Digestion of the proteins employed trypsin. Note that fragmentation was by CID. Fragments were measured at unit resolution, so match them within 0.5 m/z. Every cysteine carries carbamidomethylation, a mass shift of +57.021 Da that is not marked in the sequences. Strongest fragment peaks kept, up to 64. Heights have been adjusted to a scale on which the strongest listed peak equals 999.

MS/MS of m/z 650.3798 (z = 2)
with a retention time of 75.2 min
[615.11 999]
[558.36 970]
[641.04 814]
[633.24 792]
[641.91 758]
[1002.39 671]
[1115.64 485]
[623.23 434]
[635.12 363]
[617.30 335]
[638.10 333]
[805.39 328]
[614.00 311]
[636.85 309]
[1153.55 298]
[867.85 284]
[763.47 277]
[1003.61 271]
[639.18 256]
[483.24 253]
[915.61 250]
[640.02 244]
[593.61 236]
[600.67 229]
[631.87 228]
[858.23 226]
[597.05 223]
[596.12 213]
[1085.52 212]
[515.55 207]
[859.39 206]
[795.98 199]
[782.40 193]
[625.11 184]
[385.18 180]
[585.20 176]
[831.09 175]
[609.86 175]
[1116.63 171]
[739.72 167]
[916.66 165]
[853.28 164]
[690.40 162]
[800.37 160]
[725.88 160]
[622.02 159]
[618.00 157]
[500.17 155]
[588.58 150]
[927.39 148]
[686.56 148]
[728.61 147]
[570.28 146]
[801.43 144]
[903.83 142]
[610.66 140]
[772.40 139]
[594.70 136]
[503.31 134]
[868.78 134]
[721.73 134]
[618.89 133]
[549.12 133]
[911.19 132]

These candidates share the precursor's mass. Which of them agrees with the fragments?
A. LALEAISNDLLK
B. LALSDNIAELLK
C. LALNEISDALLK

B; LALSDNIAELLK.

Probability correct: 0.99
Peaks accounted for:
- 686.56: y6
- 800.37: y7
- 915.61: y8
- 1002.39: y9
- 1115.64: y10
- 558.36: y10++
- 385.18: b4
- 500.17: b5
- 614.00: b6
- 927.39: b9
- 1153.55: b11
- 782.40: y7-H2O
- 596.12: b6-H2O
- 641.04: prec-H2O++
- 916.66: y8 13C
- 1116.63: y10 13C